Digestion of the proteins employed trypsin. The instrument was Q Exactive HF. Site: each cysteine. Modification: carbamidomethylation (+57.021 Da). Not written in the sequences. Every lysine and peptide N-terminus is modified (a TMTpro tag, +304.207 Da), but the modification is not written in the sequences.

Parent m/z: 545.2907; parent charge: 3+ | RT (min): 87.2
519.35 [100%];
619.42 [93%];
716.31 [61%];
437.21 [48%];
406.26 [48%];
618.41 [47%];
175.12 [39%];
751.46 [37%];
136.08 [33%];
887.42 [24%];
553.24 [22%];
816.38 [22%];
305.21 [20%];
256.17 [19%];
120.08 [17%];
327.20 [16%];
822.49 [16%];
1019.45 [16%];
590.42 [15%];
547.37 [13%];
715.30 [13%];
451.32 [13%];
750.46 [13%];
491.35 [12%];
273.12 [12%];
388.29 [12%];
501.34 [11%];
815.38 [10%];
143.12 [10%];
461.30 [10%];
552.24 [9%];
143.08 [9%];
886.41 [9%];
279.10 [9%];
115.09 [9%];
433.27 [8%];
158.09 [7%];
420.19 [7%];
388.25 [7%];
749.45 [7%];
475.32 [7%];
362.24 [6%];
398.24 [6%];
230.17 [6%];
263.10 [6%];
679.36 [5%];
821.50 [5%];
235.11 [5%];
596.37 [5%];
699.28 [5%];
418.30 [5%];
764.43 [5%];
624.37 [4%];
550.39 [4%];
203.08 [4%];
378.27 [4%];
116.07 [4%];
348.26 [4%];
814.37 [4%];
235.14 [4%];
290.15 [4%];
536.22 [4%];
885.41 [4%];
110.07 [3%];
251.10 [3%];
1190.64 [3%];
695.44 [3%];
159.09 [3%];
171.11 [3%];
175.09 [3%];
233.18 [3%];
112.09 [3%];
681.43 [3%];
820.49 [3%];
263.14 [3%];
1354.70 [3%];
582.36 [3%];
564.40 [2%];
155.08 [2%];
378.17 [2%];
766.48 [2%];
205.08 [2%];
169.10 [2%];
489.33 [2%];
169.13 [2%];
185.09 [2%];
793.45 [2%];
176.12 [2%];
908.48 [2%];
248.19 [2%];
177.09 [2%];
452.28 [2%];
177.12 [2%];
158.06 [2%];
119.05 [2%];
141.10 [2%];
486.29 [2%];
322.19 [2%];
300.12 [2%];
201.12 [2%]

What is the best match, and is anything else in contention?
* TLVMAVYDFDR 0.99

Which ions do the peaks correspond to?
b2 (519.35) | y3 (437.21) | b1 (406.26) | b3 (618.41) | y1 (175.12) | Imm-Y (136.08) | tag ion (305.21) | Imm-F (120.08) | a3 (590.42) | y5 (715.30) | a2 (491.35) | y2-NH3 (273.12) | b2-H2O (501.34) | internal AV-CO (143.12) | y4 (552.24) | internal YD (279.10) | y1-NH3 (158.09) | y3-NH3 (420.19) | b4 (749.45) | internal DF (263.10) | internal DF-CO (235.11) | internal MA (203.08) | a1 (378.27) | y6 (814.37) | internal VY-CO (235.14) | y2 (290.15) | y7 (885.41) | internal YD-CO (251.10) | internal AV (171.11) | internal MA-CO (175.09) | Imm-R-NH3 (112.09) | b5 (820.49) | internal VY (263.14) | internal VYD (378.17)

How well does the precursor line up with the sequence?
Calculation gives m/z 545.2908, hence an error of -0.2 ppm.

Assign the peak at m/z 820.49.
The ion b5 accounts for m/z 820.49: the first 5 residues (TLVMA), charge 1+.

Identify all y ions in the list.
y1, y2, y3, y4, y5, y6 and y7.

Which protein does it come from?
Synaptotagmin-1 (Syt1, P21707), residues 223 to 233.